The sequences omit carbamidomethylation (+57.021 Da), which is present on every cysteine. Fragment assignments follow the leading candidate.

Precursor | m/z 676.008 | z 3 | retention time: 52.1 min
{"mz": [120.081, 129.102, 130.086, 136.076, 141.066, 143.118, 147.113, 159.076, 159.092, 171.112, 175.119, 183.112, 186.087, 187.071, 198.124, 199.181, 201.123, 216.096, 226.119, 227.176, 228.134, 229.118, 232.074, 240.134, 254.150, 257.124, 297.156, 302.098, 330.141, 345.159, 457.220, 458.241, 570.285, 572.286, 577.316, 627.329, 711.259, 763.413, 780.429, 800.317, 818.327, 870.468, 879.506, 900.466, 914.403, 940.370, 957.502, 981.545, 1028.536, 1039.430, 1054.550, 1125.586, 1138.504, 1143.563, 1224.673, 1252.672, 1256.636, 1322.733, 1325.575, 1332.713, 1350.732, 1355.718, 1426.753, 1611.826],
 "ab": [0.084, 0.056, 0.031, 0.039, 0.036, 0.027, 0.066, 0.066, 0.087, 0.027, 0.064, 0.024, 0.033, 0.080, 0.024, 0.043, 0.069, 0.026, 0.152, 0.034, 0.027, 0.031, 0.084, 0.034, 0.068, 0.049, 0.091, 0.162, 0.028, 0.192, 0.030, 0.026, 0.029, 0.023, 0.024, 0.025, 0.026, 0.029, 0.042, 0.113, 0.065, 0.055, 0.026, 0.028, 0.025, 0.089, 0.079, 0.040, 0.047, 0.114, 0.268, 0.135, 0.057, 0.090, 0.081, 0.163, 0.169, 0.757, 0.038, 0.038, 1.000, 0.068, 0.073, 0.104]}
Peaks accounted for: {"y1": 147.113, "y5": 577.316, "y7": 763.413, "y9": 957.502, "y10": 1028.536, "y11": 1143.563, "y11^2": 572.286, "y12": 1256.636, "y13": 1355.718, "y14": 1426.753, "y16": 1611.826, "b2": 187.071, "b3": 302.098, "y1-H2O": 129.102, "y1-NH3": 130.086, "a2": 159.076}
Sequence: GQ(+0.98)DLGQAVLDAGHSVSTLEK
Probability: 0.98
Calculated mass: 2025.0015 Da | Bond coverage: 12 of 19 | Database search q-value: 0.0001 | Protein: Laminin subunit alpha-5 (LAMA5, O15230) | Position in protein: 2669-2688 | Protein's organism: Homo sapiens | Neutral mass: 2025.002 Da | Stretches of unproven order: G1-Q2, G5-Q6, G12-H13, S14-V15, S16-E19

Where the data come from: The sample analysed here came from Homo sapiens. Recorded for this sample: material: laser-microdissected glomeruli (FFPE kidney biopsy). Cleavage enzyme: trypsin.